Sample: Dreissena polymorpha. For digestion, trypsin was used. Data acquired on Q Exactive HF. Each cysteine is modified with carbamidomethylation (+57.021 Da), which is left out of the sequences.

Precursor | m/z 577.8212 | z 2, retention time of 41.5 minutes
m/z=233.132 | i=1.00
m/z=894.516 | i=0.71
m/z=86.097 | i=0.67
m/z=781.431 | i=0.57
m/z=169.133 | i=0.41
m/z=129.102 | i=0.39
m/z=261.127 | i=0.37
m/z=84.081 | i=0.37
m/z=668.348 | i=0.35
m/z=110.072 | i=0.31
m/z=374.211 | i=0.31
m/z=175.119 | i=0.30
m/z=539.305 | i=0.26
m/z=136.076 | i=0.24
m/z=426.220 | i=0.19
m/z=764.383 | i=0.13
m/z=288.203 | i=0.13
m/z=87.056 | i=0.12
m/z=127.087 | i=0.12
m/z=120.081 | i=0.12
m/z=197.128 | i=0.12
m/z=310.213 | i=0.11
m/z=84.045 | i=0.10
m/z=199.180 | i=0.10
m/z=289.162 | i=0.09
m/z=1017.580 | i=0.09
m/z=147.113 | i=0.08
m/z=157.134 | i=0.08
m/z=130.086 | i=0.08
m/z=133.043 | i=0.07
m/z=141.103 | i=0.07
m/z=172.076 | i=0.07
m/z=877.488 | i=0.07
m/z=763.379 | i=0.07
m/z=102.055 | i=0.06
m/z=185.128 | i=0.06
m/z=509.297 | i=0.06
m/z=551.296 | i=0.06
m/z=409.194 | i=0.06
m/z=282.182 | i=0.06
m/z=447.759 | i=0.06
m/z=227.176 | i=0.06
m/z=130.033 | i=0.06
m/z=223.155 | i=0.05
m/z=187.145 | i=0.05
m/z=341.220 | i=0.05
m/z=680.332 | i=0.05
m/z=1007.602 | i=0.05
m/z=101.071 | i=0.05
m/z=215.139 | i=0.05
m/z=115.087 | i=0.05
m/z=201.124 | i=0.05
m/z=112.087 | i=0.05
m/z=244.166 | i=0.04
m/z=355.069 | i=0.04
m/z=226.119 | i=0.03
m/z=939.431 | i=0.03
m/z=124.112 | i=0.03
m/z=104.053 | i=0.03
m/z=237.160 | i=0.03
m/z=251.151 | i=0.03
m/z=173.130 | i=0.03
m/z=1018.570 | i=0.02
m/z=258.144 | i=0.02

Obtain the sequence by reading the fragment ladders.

Precursor m/z 577.8212, charge 2+, neutral mass 1153.628 Da.

Beginning at water plus a proton (19.018), read the y ions from the C-terminus:
y1 175.119: +156.101 = R
y2 289.162: +114.043 = N
y3 426.220: +137.058 = H
y4 539.305: +113.085 = L/I
y5 668.348: +129.043 = E
y6 781.431: +113.083 = L/I
y7 894.516: +113.085 = L/I
y8 1007.602: +113.086 = L/I
What remains between the final y ion and the whole peptide (MH+)? 147.03 = M(+15.99)

b ladder from the N-terminus, baseline proton = 1.007:
b2 261.127: +260.120 = a gap that could be L/I + M(+15.99), or P + Y
b3 374.211: +113.084 = L/I

M(+15.99)ILLEIHNR is the matched peptide, and its calculated mass is 1153.628 Da. The steps do not tell L from I, so the letters chosen there are not shown by the ladders.

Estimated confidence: 99%
Peak assignments:
175.12 → y1
289.16 → y2
426.22 → y3
539.31 → y4
668.35 → y5
781.43 → y6
894.52 → y7
447.76 → y7^2
1007.60 → y8
261.13 → b2
374.21 → b3
409.19 → y3-NH3
877.49 → y7-NH3
197.13 → b2-CH4SO
310.21 → b3-CH4SO
233.13 → a2
199.18 → internal IL-CO
223.16 → internal IH-CO
227.18 → internal IL
251.15 → internal IH
84.05 → Imm-E-H2O
86.10 → Imm-L/I
87.06 → Imm-N
102.06 → Imm-E
104.05 → Imm-M
110.07 → Imm-H
112.09 → Imm-R-NH3